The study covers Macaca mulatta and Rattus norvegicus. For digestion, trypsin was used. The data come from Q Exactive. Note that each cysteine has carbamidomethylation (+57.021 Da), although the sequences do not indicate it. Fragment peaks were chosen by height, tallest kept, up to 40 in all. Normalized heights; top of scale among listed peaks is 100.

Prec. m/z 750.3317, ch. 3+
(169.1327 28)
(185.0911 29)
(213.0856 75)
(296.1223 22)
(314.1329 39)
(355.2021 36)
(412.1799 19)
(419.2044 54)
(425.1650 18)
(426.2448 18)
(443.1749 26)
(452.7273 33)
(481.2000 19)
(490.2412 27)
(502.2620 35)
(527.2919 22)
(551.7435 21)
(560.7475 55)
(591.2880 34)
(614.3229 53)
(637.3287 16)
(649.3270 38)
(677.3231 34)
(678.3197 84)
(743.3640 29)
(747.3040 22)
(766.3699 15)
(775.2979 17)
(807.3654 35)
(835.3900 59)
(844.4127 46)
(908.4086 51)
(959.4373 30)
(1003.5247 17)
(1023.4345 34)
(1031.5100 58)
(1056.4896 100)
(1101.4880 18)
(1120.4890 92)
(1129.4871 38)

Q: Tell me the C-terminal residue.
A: R (arginine).

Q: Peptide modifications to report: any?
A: Yes. Present: phosphorylation on S9 and oxidation on M20.

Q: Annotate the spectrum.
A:
169.1327,a2
185.0911,int PS
213.0856,int PD
296.1223,int PDT-H2O
314.1329,int PDT
412.1799,int PGQE
419.2044,y3
426.2448,y4-CH4SO
443.1749,int PDTE
490.2412,y4
527.2919,y5-CH4SO
551.7435,y10-H2O^2+
560.7475,y10^2+
591.2880,y5
614.3229,y6-CH4SO
637.3287,b7
678.3197,y6
743.3640,y7-CH4SO
766.3699,b8
807.3654,y7
835.3900,b9-H3PO4
844.4127,y8-CH4SO
908.4086,y8
959.4373,y9-CH4SO
1023.4345,y9
1031.5100,b11-H3PO4
1056.4896,y10-CH4SO
1101.4880,a11
1120.4890,y10
1129.4871,b11

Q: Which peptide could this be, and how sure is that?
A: VPSAPGQES[+79.9663]PVPDTESTAPM[+15.9949]R, firm